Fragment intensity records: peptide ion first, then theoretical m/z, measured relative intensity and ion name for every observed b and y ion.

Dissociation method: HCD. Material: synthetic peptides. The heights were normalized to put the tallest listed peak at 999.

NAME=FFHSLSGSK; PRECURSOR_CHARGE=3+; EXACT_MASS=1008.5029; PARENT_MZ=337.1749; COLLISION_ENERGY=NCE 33
m/z | Abund | Ion
----- | ----- | -----
147.11 | 819 | y1
189.60 | 30 | y4^2+
216.61 | 40 | b3^2+
234.14 | 529 | y2
291.17 | 539 | y3
358.19 | 529 | y7^2+
378.20 | 999 | y4
432.20 | 370 | b3
491.28 | 170 | y5
519.24 | 80 | b4
578.31 | 849 | y6
715.37 | 80 | y7

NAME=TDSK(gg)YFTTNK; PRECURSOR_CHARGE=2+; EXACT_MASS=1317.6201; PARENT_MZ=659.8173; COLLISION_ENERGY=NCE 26
m/z | Abund | Ion
----- | ----- | -----
147.11 | 100 | y1
217.08 | 280 | b2
261.16 | 170 | y2
304.11 | 60 | b3
362.20 | 280 | y3
463.25 | 450 | y4
508.26 | 90 | y7^2+
546.25 | 180 | b4
551.78 | 999 | y8^2+
609.29 | 230 | y9^2+
610.32 | 509 | y5
709.32 | 200 | b5
773.38 | 859 | y6
856.38 | 210 | b6
957.43 | 120 | b7
1015.52 | 190 | y7
1058.48 | 70 | b8
1102.55 | 320 | y8
1172.52 | 30 | b9
1217.58 | 40 | y9

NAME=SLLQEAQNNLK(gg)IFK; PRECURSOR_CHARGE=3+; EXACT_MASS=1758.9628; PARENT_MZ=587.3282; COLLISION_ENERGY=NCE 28
m/z | Abund | Ion
----- | ----- | -----
147.11 | 160 | y1
201.12 | 689 | b2
294.18 | 260 | y2
314.21 | 130 | b3
381.75 | 20 | y5^2+
407.27 | 210 | y3
438.77 | 20 | y6^2+
495.79 | 40 | y7^2+
559.82 | 60 | y8^2+
571.31 | 50 | b5
595.34 | 120 | y9^2+
642.35 | 80 | b6
649.40 | 330 | y4
659.86 | 230 | y10^2+
723.89 | 390 | y11^2+
762.49 | 150 | y5
770.40 | 20 | b7
780.43 | 999 | y12^2+
876.53 | 150 | y6
990.57 | 250 | y7
998.49 | 30 | b9
1118.63 | 100 | y8
1189.67 | 140 | y9
1318.71 | 140 | y10

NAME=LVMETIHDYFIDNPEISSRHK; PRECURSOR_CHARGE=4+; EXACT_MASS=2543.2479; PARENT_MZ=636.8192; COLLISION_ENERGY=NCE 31
m/z | Abund | Ion
----- | ----- | -----
147.11 | 120 | y1
213.16 | 779 | b2
284.17 | 50 | y2
307.67 | 40 | y5^2+
364.21 | 120 | y6^2+
428.74 | 60 | y7^2+
477.26 | 999 | y8^2+
527.30 | 170 | y4
534.28 | 230 | y9^2+
574.29 | 50 | b5
591.80 | 100 | y10^2+
614.34 | 799 | y5
619.97 | 150 | y15^3+
648.34 | 120 | y11^2+
657.66 | 50 | y16^3+
691.34 | 130 | y17^3+
721.87 | 70 | y12^2+
727.42 | 729 | y6
734.36 | 220 | y18^3+
778.04 | 829 | y19^3+
803.40 | 140 | y13^2+
811.06 | 110 | y20^3+
824.43 | 60 | b7
856.46 | 260 | y7
860.92 | 150 | y14^2+
909.42 | 50 | b15^2+
929.45 | 490 | y15^2+
939.46 | 50 | b8
953.52 | 619 | y8
985.99 | 110 | y16^2+
1036.51 | 120 | y17^2+
1067.56 | 170 | y9
1101.03 | 60 | y18^2+
1102.52 | 90 | b9
1166.55 | 60 | y19^2+
1182.59 | 150 | y10
1249.59 | 110 | b10
1720.83 | 40 | y14

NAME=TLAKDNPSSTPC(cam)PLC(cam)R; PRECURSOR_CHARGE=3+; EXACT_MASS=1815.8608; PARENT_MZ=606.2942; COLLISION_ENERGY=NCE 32
m/z | Abund | Ion
----- | ----- | -----
175.12 | 140 | y1
215.14 | 579 | b2
273.15 | 40 | y4^2+
286.18 | 20 | b3
335.15 | 30 | y2
353.16 | 30 | y5^2+
370.70 | 20 | b7^2+
401.69 | 340 | y6^2+
414.22 | 30 | b8^2+
448.23 | 30 | y3
452.21 | 50 | y7^2+
529.30 | 30 | b5
545.29 | 589 | y4
643.34 | 220 | b6
705.32 | 160 | y5
766.35 | 40 | y13^2+
801.87 | 50 | y14^2+
802.37 | 999 | y6
821.88 | 10 | b15^2+
827.43 | 40 | b8
903.42 | 70 | y7
914.46 | 30 | b9
990.45 | 120 | y8
1015.51 | 30 | b10
1077.48 | 20 | y9
1174.53 | 20 | y10

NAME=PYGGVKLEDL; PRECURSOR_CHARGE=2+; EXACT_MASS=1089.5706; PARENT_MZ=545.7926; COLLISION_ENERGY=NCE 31
m/z | Abund | Ion
----- | ----- | -----
132.10 | 200 | y1
247.13 | 210 | y2
261.12 | 400 | b2
318.14 | 120 | b3
358.21 | 50 | b7^2+
375.17 | 120 | b4
376.17 | 50 | y3
422.73 | 90 | b8^2+
474.23 | 190 | b5
480.25 | 140 | b9^2+
489.26 | 150 | y4
602.33 | 90 | b6
617.35 | 310 | y5
715.41 | 60 | b7
716.42 | 60 | y6
773.44 | 120 | y7
830.46 | 999 | y8
844.46 | 130 | b8
959.48 | 110 | b9
993.53 | 839 | y9

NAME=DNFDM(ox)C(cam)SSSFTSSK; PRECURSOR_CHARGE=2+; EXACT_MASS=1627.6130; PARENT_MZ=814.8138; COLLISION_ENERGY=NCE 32
m/z | Abund | Ion
----- | ----- | -----
147.11 | 330 | y1
230.08 | 999 | b2
234.14 | 400 | y2
321.18 | 460 | y3
377.15 | 100 | b3
422.22 | 559 | y4
492.17 | 90 | b4
569.29 | 280 | y5
626.74 | 70 | y11^2+
656.33 | 260 | y6
743.36 | 380 | y7
830.39 | 529 | y8
990.42 | 539 | y9
1137.46 | 220 | y10
1252.48 | 280 | y11

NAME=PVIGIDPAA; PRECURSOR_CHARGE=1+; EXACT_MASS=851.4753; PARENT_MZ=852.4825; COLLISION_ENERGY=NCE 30
m/z | Abund | Ion
----- | ----- | -----
161.09 | 20 | y2
197.13 | 759 | b2
258.14 | 649 | y3
310.21 | 390 | b3
367.23 | 959 | b4
373.17 | 300 | y4
480.32 | 280 | b5
543.28 | 40 | y6
595.34 | 999 | b6
656.36 | 160 | y7
763.43 | 80 | b8

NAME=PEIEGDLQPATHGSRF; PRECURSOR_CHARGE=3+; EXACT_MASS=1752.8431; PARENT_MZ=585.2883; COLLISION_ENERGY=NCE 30
m/z | Abund | Ion
----- | ----- | -----
166.09 | 132 | y1
227.10 | 848 | b2
302.15 | 113 | y5^2+
340.19 | 226 | b3
352.68 | 75 | y6^2+
388.20 | 38 | y7^2+
409.22 | 38 | y3
436.72 | 622 | y8^2+
466.24 | 226 | y4
469.23 | 132 | b4
500.75 | 38 | y9^2+
557.29 | 94 | y10^2+
603.30 | 226 | y5
614.81 | 38 | y11^2+
643.32 | 245 | y12^2+
704.35 | 226 | y6
707.84 | 264 | y13^2+
754.36 | 132 | b7
764.38 | 396 | y14^2+
775.38 | 75 | y7
828.90 | 113 | y15^2+
872.44 | 999 | y8
882.42 | 94 | b8
1000.50 | 75 | y9
1285.63 | 38 | y12

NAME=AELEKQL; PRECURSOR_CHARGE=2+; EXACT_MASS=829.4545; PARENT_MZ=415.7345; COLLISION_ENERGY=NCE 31
m/z | Abund | Ion
----- | ----- | -----
132.10 | 170 | y1
201.09 | 999 | b2
260.16 | 283 | y2
388.26 | 698 | y3
517.30 | 320 | y4
630.38 | 339 | y5
699.37 | 132 | b6

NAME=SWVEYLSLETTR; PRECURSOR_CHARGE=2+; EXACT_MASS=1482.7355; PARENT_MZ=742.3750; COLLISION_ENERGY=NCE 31
m/z | Abund | Ion
----- | ----- | -----
175.12 | 120 | y1
274.12 | 999 | b2
276.17 | 50 | y2
373.19 | 150 | b3
377.21 | 110 | y3
502.23 | 80 | b4
506.26 | 110 | y4
619.34 | 140 | y5
665.29 | 20 | b5
706.37 | 599 | y6
819.46 | 490 | y7
982.52 | 569 | y8
1111.56 | 769 | y9
1210.63 | 559 | y10

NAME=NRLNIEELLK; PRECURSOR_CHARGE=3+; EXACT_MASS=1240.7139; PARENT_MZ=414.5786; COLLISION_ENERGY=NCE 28
m/z | Abund | Ion
----- | ----- | -----
147.11 | 190 | y1
187.14 | 90 | y3^2+
249.64 | 50 | b4^2+
260.20 | 210 | y2
271.15 | 160 | b2
306.18 | 30 | b5^2+
372.73 | 20 | y6^2+
373.28 | 120 | y3
384.24 | 150 | b3
491.77 | 10 | b8^2+
498.28 | 999 | b4
502.32 | 380 | y4
564.34 | 30 | y9^2+
611.36 | 260 | b5
631.37 | 480 | y5
740.40 | 30 | b6
744.45 | 80 | y6
858.49 | 20 | y7
869.45 | 40 | b7
982.53 | 20 | b8

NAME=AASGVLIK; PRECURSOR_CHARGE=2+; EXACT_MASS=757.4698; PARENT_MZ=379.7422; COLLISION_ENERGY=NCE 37
m/z | Abund | Ion
----- | ----- | -----
143.08 | 789 | b2
147.11 | 999 | y1
260.20 | 894 | y2
373.28 | 473 | y3
472.35 | 79 | y4
529.37 | 184 | y5
616.40 | 289 | y6
687.44 | 79 | y7